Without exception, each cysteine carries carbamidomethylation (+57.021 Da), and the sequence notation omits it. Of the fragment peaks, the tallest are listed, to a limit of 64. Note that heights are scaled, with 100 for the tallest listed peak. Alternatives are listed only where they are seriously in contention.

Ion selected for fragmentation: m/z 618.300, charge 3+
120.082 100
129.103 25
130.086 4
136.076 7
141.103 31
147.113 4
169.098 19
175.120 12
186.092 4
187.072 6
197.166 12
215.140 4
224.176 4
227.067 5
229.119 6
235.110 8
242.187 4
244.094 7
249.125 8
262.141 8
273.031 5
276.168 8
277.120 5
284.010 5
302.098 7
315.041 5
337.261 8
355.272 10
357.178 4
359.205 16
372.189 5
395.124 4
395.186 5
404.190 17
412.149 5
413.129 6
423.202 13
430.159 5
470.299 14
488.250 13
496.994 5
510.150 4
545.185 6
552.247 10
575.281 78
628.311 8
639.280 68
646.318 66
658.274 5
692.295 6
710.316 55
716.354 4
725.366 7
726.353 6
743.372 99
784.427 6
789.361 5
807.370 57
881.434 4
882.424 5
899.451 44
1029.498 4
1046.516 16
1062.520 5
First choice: KILDQGEDFPASEM(ox)TR
ID confidence: firm
Mods: oxidation on M14
Monoisotopic mass: 1851.8673 Da
Explained intensity: 83%
Protein: Endoplasmic reticulum resident protein 29 (ERP29, P30040)
Protein positions: 208-223
Species: Homo sapiens
Order not shown by the fragments: K1-I2, Q5-E7
Peak identities:
120.082  imm(F)
141.103  int. PA-28
169.098  int. PA
175.120  y1
187.072  int. GE
224.176  b2-18
229.119  int. LD
242.187  b2
244.094  int. DQ
276.168  y2
302.098  int. GED
337.261  b3-18
355.272  b3
357.178  int. LDQ
359.205  y3-64
372.189  y7-64^2
395.186  y7-18^2
404.190  y7^2
423.202  y3
430.159  int. DQGE
470.299  b4
488.250  y4-64
552.247  y4
575.281  y5-64
639.280  y5
646.318  y6-64
692.295  y12^2
710.316  y6
743.372  y7-64
784.427  b7
789.361  b14^2
807.370  y7
881.434  b8-18
882.424  b8-17
899.451  b8
1029.498  b9-17
1046.516  b9

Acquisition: The biological material was derived from Homo sapiens. MS/MS fragmentation: HCD.